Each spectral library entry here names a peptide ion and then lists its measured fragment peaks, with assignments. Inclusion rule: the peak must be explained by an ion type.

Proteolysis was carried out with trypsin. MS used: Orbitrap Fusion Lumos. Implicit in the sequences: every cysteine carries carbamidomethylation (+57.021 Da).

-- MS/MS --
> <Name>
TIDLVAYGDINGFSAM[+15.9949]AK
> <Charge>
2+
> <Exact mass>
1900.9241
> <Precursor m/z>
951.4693
Mass,Int.,ion
187.144,0.37,a2
201.123,0.16,y2-NH3
215.139,0.20,b2
285.156,0.32,ING internal
301.187,0.06,y3-CH4SO
330.165,1.00,b3
365.185,0.10,y3
415.254,0.13,a4
436.223,0.08,y4
443.249,0.13,b4
459.256,0.14,y5-CH4SO
523.256,0.12,y5
542.316,0.07,b5
663.344,0.09,y7-CH4SO
727.346,0.15,y7
890.475,0.07,y9-CH4SO
954.469,0.07,y9
1062.516,0.23,y11-CH4SO
1126.528,0.14,y11
1289.576,0.06,y12
1296.623,0.25,y13-CH4SO
1360.602,0.06,y13
Confidence: 0.99

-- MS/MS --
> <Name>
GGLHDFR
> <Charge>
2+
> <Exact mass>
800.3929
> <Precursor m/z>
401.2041
Mass,Int.,ion
110.071,0.39,H immonium
112.087,0.02,R-NH3 immonium
120.081,0.03,F immonium
158.092,0.05,y1-NH3
175.119,0.49,y1
223.155,0.04,LH-CO internal
251.150,0.08,LH internal
253.093,0.12,HD internal
305.157,0.03,y2-NH3
322.187,0.78,y2
337.199,0.05,a4
365.193,0.03,b4
392.196,0.02,prec-H2O++
420.186,0.03,y3-NH3
437.214,0.33,y3
480.220,0.06,b5
557.241,0.03,y4-NH3
574.272,1.00,y4
687.353,0.07,y5
744.375,0.04,y6
801.398,0.08,prec
Confidence: 0.99